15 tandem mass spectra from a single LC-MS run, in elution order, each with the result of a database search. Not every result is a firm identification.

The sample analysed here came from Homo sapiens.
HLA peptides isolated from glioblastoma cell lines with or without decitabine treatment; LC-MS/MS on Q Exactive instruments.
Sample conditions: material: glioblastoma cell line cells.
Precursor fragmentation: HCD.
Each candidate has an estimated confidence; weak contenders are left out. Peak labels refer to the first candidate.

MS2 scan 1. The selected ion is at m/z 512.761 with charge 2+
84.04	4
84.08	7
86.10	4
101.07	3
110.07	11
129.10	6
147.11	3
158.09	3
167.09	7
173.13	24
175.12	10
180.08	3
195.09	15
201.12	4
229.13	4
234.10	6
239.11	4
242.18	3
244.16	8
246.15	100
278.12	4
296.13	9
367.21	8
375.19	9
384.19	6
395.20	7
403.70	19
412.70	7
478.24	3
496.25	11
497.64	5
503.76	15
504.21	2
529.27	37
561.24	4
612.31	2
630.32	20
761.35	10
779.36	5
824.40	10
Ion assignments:
ion	m/z
y1 +R	175.12
y2 +A	246.15
y5 +PAD	529.27
y6 +T	630.32
y7^2 +H	384.19
y8 +G	824.40
y8^2	412.70
b2 +SI	201.12
b4 +GH	395.20
b5 +T	496.25
b8 +PAD	779.36
y1-NH3	158.09
y2-NH3	229.13
y6-H2O	612.31
y7-H2O^2	375.19
y8-H2O^2	403.70
b5-H2O	478.24
b8-H2O	761.35
a2	173.13
a4	367.21
precursor-H2O^2	503.76
int(GH-CO)	167.09
int(GH)	195.09
int(HT)	239.11
int(GHT-H2O)	278.12
int(GHT)	296.13
imm(L/I)	86.10
imm(H)	110.07
Peptide call: SIGHTPADAR
Estimated probability: 99%

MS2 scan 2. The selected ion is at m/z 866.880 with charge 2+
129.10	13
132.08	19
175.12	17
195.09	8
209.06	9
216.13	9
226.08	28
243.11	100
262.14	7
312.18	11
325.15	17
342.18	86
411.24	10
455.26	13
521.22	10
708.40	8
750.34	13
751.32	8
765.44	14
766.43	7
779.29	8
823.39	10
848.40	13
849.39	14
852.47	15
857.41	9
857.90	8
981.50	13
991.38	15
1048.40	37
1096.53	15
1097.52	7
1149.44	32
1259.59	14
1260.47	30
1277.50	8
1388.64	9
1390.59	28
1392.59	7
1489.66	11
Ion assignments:
ion	m/z
y2 +DK	262.14
y5 +GSD	521.22
y9	991.38
y10 +G	1048.40
y11 +T	1149.44
y12 +Q	1277.50
y13 +I	1390.59
y14 +V	1489.66
b2 +NQ	243.11
b3 +V	342.18
b4 +I	455.26
y1-H2O	129.10
y12-NH3	1260.47
b2-NH3	226.08
b3-NH3	325.15
Peptide call: NQVIQTGPDEEGSDDK via the M+1 peak
Estimated probability: 90%

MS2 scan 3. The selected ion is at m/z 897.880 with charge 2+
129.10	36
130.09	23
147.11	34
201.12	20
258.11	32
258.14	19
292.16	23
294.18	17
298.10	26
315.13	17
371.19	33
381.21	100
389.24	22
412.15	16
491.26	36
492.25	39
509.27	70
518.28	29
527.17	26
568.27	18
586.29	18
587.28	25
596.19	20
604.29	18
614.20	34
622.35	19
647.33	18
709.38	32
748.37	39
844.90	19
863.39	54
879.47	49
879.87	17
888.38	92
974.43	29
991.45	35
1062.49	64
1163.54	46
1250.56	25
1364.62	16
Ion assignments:
ion	m/z
y1 +K	147.11
y3 +LE	389.24
y4 +E	518.28
y5 +E	647.33
y6 +T	748.37
y7 +D	863.39
y8 +Q	991.45
y9 +A	1062.49
y10 +T	1163.54
y11 +S	1250.56
y12 +N	1364.62
b3 +QGE	315.13
y1-H2O	129.10
y1-NH3	130.09
y2-H2O	258.14
y8-NH3	974.43
b3-NH3	298.10
b4-H2O	412.15
b5-NH3	527.17
b6-NH3	614.20
precursor-H2O^2	888.38
Peptide call: QGEDNSTAQDTEELEK via the M+1 peak
Estimated probability: 85%

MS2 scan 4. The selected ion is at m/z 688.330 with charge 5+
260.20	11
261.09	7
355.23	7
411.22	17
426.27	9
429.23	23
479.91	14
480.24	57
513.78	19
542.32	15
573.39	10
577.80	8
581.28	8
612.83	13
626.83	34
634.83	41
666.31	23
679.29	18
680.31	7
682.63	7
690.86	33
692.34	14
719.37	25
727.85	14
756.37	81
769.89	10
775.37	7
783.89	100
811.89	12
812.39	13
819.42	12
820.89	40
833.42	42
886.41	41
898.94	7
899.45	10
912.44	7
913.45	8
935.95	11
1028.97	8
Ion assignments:
ion	m/z
y10^2	513.78
y11^2 +Q	577.80
y12^2 +N	634.83
y13^2 +D	692.34
y14^2 +A	727.85
y15^2 +G	756.37
y16^2 +E	820.89
y17^2 +M	886.41
y18^2 +V	935.95
y20^2 +GE	1028.97
b8^2	480.24
b11^2 +PPV	626.83
b12^2 +Q	690.86
b13^2 +G	719.37
b13^3	479.91
b14^2 +E	783.89
b15^2 +V	833.42
b16^2 +M	898.94
b14-NH3^2	775.37
int(ME)	261.09
b16^2 iso1	899.45
Peptide call: GRRPQYSNPPVQGEVMEGADNQGAGEQGRPVR via the M+1 peak
Estimated probability: 90%

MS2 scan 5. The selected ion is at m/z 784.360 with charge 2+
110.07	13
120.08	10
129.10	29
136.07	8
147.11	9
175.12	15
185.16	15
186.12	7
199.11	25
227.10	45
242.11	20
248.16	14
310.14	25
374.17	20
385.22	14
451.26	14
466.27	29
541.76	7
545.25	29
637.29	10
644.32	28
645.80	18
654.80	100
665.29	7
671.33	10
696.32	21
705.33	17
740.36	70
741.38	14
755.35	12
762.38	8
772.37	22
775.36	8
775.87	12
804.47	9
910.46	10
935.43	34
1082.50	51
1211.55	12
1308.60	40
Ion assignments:
ion	m/z
y1 +K	147.11
y2 +T	248.16
y3 +H	385.22
y4 +C(+57.02)	545.25
y5 +V	644.32
y6 +Q	772.37
y7 +Y	935.43
y8 +F	1082.50
y8^2	541.76
y9 +E	1211.55
y10 +P	1308.60
y10^2	654.80
y11^2 +T	705.33
y1-H2O	129.10
y6-NH3	755.35
y10-H2O^2	645.80
y11-H2O^2	696.32
b3-H2O	242.11
precursor-H2O^2	775.36
int(TP)	199.11
int(PE)	227.10
int(PEF)	374.17
int(PEFYQ)	665.29
imm(H)	110.07
imm(F)	120.08
imm(Y)	136.07
precursor-H2O^2 iso1	775.87
Peptide call: ASTPEFYQVC(+57.02)HTK
Estimated probability: 99%

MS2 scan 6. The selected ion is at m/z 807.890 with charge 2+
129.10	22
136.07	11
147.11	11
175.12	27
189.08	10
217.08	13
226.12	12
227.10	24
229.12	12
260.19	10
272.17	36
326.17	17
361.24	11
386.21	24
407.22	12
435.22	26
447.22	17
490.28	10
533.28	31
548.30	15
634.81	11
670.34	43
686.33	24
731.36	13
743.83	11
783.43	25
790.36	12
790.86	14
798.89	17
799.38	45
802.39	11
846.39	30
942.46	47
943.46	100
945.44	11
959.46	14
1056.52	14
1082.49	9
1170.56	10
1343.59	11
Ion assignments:
ion	m/z
y1 +R	175.12
y2 +P	272.17
y3 +N	386.21
y4 +F	533.28
y5 +H	670.34
y6 +L	783.43
y7 +C(+57.02)	943.46
y11^2	686.33
y12^2 +D	743.83
b8	945.44
b9 +H	1082.49
b2-H2O	226.12
b2-NH3	227.10
precursor-H2O^2	798.89
precursor-NH3^2	799.38
Peptide call: KDSNNLC(+57.02)LHFNPR
Estimated probability: 99%

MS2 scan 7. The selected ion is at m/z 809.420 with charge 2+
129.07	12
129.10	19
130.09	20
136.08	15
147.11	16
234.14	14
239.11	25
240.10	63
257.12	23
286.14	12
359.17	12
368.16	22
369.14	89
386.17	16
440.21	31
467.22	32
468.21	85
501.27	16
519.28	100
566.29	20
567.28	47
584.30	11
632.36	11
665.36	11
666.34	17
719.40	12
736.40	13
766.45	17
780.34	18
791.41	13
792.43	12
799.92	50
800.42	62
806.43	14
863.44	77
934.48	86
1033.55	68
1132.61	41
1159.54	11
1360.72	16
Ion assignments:
ion	m/z
y1 +K	147.11
y2 +S	234.14
y5 +PTS	519.28
y6 +L	632.36
y7 +S	719.40
y8 +S	806.43
y9 +G	863.44
y10 +A	934.48
y11 +V	1033.55
y12 +V	1132.61
y14 +EV	1360.72
b2 +QQ	257.12
b3 +E	386.17
b5 +VV	584.30
y1-H2O	129.10
y1-NH3	130.09
y5-H2O	501.27
b2-H2O	239.11
b2-NH3	240.10
b3-H2O	368.16
b3-NH3	369.14
b4-H2O	467.22
b4-NH3	468.21
b5-H2O	566.29
b5-NH3	567.28
b6-H2O	665.36
b6-NH3	666.34
b7-H2O	736.40
precursor-H2O^2	799.92
int(AG)	129.07
int(PTS)	286.14
precursor-H2O^2 iso1	800.42
Peptide call: QQEVVVAGSSLPTSSK via the M+1 peak
Estimated probability: 90%

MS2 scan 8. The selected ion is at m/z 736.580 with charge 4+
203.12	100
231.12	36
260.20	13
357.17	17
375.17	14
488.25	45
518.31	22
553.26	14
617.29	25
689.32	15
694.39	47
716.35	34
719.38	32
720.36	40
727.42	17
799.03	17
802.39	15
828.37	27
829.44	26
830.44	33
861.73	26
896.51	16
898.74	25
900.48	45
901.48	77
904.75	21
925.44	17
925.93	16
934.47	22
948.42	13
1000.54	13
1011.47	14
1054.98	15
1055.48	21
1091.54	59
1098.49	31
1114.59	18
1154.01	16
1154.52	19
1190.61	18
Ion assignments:
ion	m/z
y2 +LK	260.20
y9	1091.54
y10 +V	1190.61
y15^2	925.44
y17^2 +GD	1011.47
y18^2 +S	1054.98
y19^2 +S	1098.49
y22^3 +SAQ(+0.98)	828.37
b2 +VM	231.12
y20-H2O^2	1154.01
a2	203.12
int(VQE)	357.17
y18^2 iso1	1055.48
Peptide call: VMETSAQ(+0.98)SSGDHQEQHVSVQEMQELK
Estimated probability: 80%
Other contenders: VMETSAQSSGDHQEQHVSVQEMQELK via the M+1 peak - 10%

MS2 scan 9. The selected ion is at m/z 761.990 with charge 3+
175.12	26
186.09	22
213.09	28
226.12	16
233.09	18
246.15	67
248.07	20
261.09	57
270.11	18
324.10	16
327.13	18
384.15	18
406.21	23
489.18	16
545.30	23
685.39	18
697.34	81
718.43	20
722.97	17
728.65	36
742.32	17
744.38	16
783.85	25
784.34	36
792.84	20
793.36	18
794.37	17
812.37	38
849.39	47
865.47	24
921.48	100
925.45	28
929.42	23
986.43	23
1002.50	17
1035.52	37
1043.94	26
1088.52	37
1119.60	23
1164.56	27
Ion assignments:
ion	m/z
y3 +C(+57.02)VK	406.21
y6 +GPH	697.34
y7 +D	812.37
y8 +I	925.45
y9 +Y	1088.52
y14^2	849.39
y15^2 +C(+57.02)	929.42
y16^2 +N	986.43
y17^2 +D	1043.94
y18^3 +P	728.65
y13-H2O^2	783.85
y13-NH3^2	784.34
int(DGP)	270.11
int(PDN)	327.13
Peptide call: (+43.01)-GPDNC(+57.02)IQC(+57.02)AHYIDGPHC(+57.02)VK
Estimated probability: 99%

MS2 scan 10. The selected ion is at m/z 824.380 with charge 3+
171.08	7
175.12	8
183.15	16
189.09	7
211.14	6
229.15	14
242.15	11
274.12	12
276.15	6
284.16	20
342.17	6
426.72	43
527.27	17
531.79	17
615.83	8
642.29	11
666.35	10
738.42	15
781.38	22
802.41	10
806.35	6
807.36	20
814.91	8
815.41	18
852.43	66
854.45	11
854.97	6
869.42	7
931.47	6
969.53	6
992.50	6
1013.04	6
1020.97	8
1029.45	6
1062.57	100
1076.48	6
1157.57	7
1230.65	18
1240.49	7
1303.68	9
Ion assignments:
ion	m/z
y1 +R	175.12
y4 +QHS	527.27
y5 +D	642.29
y7 +PL	852.43
y7^2	426.72
y9 +PL	1062.57
y9^2	531.79
y11 +PA	1230.65
y11^2	615.83
y18^2	1020.97
b2 +ST	189.09
y19-H2O^2	1076.48
b2-H2O	171.08
b3-H2O	284.16
int(PL-CO)	183.15
int(PL)	211.14
Peptide call: STLQ(+0.98)DSDEYSNPAPLPLDQHSR
Estimated probability: 70%
Other contenders: STLQDSDEYSN(+0.98)PAPLPLDQHSR - 10%; STLQDSDEYSNPAPLPLDQHSR via the M+1 peak - 5%

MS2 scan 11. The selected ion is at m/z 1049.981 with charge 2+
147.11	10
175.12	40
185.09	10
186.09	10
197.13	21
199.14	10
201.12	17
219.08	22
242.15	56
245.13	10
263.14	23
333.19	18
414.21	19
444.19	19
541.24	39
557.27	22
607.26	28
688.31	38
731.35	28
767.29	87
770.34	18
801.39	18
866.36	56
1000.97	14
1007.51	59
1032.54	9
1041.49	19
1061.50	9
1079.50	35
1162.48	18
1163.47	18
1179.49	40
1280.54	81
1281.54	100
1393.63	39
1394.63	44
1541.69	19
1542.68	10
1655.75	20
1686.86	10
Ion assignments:
ion	m/z
y1 +R	175.12
y3 +GT	333.19
y5 +C(+57.02)N	607.26
y6 +C(+57.02)	767.29
y7 +V	866.36
y10 +QGQ	1179.49
y11 +T	1280.54
y12 +L	1393.63
b3 +GAL	242.15
y10-NH3	1162.48
b6-NH3	541.24
b7-NH3	688.31
b8-NH3	801.39
int(AN)	186.09
int(LM)	245.13
y10-NH3 iso1	1163.47
y11 iso1	1281.54
y12 iso1	1394.63
Peptide call: GALMANFLTQGQVC(+57.02)C(+57.02)NGTR via the M+1 peak
Estimated probability: 85%

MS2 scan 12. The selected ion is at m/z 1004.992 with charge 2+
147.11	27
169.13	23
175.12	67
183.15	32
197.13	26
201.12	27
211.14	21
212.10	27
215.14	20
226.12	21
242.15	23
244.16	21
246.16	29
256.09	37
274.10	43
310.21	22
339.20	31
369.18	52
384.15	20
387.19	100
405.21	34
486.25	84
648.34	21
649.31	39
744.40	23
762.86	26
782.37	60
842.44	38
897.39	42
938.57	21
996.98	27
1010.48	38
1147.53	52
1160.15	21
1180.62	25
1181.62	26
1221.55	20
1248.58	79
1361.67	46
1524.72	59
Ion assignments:
ion	m/z
y1 +R	175.12
y3 +TE	405.21
y6 +YVD	782.37
y7 +D	897.39
y8 +L	1010.48
y9 +H	1147.53
y10 +T	1248.58
y11 +L	1361.67
y12 +Y	1524.72
y12^2	762.86
Peptide call: (+42.01)-ETLVYLTHLDYVDTER
Estimated probability: 99%

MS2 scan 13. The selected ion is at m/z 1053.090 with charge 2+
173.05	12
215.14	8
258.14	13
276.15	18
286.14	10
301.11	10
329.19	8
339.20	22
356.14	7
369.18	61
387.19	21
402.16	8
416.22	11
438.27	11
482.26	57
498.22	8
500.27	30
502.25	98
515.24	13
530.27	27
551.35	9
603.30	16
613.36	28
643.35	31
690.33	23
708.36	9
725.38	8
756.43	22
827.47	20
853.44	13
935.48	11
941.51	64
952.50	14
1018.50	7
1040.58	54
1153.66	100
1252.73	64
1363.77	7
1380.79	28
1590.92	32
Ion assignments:
ion	m/z
y3 +GPR	329.19
y4 +S	416.22
y5 +N	530.27
y6 +I	643.35
y7 +I	756.43
y8 +A	827.47
y9 +N	941.51
y10 +V	1040.58
y11 +L	1153.66
y12 +V	1252.73
y13 +Q	1380.79
y15 +PL	1590.92
b2 +LT	215.14
b5 +GEN	515.24
b7 +PL	725.38
b8 +Q	853.44
b9 +V	952.50
y13-NH3	1363.77
b5-NH3	498.22
b7-NH3	708.36
b9-NH3	935.48
int(GEN)	301.11
int(PLQ)	339.20
int(TGEN)	402.16
int(PLQV)	438.27
int(PLQVL)	551.35
Peptide call: LTGENPLQVLVNAIINSGPR
Estimated probability: 99%

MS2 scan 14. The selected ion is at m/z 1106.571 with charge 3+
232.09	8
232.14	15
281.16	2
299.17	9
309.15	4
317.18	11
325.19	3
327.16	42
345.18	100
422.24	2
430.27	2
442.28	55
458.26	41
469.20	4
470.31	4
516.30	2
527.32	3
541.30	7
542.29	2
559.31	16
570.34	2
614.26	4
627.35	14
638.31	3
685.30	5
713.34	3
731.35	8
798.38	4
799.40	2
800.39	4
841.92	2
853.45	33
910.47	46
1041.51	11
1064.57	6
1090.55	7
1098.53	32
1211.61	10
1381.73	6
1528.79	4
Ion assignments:
ion	m/z
y2 +GR	232.14
y4 +PL	442.28
y5 +Q	570.34
y6 +G	627.35
y8 +PE	853.45
y9 +G	910.47
y10 +M	1041.51
y11 +G	1098.53
y12 +L	1211.61
y14 +GL	1381.73
y15 +F	1528.79
b2 +(+43.01)-ST	232.09
b3 +L	345.18
b4 +I	458.26
b5 +T	559.31
b7 +DG	731.35
b3-H2O	327.16
b5-H2O	541.30
b7-H2O	713.34
a3	317.18
a4	430.27
int(PIN)	325.19
Peptide call: (+43.01)-STLITDGSTPINLFNTAFGLLGMGPEGQPLGR
Estimated probability: 90%

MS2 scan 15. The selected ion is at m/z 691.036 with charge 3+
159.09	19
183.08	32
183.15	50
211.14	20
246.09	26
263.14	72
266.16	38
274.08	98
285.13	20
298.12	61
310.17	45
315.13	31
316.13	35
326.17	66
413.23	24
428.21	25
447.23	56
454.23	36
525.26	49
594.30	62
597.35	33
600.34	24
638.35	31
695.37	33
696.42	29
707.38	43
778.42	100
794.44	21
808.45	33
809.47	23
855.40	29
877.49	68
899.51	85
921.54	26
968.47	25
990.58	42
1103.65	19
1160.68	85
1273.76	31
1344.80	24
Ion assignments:
ion	m/z
y2 +KY	310.17
y3 +H	447.23
y4 +F	594.30
y5 +I	707.38
y6 +A	778.42
y7 +V	877.49
y8 +L	990.58
y9 +L	1103.65
y10 +G	1160.68
y11 +I	1273.76
y12 +A	1344.80
y14^2 +DQ	794.44
y16^2 +PL	899.51
b2 +(+42.01)-AC(+57.02)	274.08
a2	246.09
int(PL-CO)	183.15
int(PL)	211.14
int(HK)	266.16
int(FH)	285.13
int(DQA)	315.13
int(PLD)	326.17
int(FHK)	413.23
int(PLDQ)	454.23
int(PLDQA)	525.26
int(PLDQAI)	638.35
Peptide call: (+42.01)-AC(+57.02)PLDQAIGLLVAIFHKY
Estimated probability: 99%